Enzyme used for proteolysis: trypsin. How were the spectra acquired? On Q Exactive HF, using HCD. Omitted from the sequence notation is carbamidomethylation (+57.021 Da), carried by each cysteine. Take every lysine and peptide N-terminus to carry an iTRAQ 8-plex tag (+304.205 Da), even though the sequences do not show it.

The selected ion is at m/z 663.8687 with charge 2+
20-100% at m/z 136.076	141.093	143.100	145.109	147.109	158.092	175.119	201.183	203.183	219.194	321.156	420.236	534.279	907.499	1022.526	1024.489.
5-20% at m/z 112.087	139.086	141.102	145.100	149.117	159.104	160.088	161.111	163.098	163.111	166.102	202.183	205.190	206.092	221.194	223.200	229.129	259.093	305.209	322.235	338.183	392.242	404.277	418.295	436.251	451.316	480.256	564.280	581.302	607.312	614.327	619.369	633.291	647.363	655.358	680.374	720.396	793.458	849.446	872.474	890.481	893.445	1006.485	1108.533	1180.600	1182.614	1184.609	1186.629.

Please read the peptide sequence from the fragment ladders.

Since the precursor at m/z 663.8687 has charge 2+, its neutral mass is 1325.723 Da.

y series, read from the C-terminus, starting from water plus a proton (19.018):
y1 175.119: +156.101 = R
y2 338.183: +163.064 = Y
y? 581.302: +243.119 = a mass that would fit G + W, or R + S
y? 680.374: +99.072 = V
y? 793.458: +113.084 = L/I
y? 907.499: +114.041 = N
From the last y ion up to MH+: 419.23 = D with the terminal +304.21

Stepping through the b ions from the N-terminus, beginning from a proton (1.007):
b1 420.236: +419.229 = D with the terminal +304.21
b2 534.279: +114.043 = N
b3 647.363: +113.084 = L/I
b? 890.481: +243.118 = a mass that would fit G + W, or R + S
The last b ion falls 418.24 short of MH+ minus water, which corresponds to an unread stretch

b 890.481 plus y 581.302 differs from the neutral mass plus two protons by 144.05 = a mass that would fit G + S
b 890.481 plus y 338.183 differs from the neutral mass plus two protons by 99.07 = V

Putting the steps together: DNLV<gap 144.05>VYR. This is not a full sequence. I and L are not distinguished.

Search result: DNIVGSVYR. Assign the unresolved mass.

144.05 Da is GS, whose residues add up to 144.053.
Total: 1325.725 Da calculated, 1325.723 Da from the precursor.

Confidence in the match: 99%
Annotation:
112.087 → immonium R-NH3
136.076 → immonium Y
158.092 → y1-NH3
175.119 → y1
305.209 → whole tag
321.156 → y2-NH3
338.183 → y2
392.242 → a1
420.236 → b1
534.279 → b2
564.280 → y5-NH3
581.302 → y5
619.369 → a3
647.363 → b3
655.358 → parent-NH3++
680.374 → y6
793.458 → y7
872.474 → b6-H2O
890.481 → b6
907.499 → y8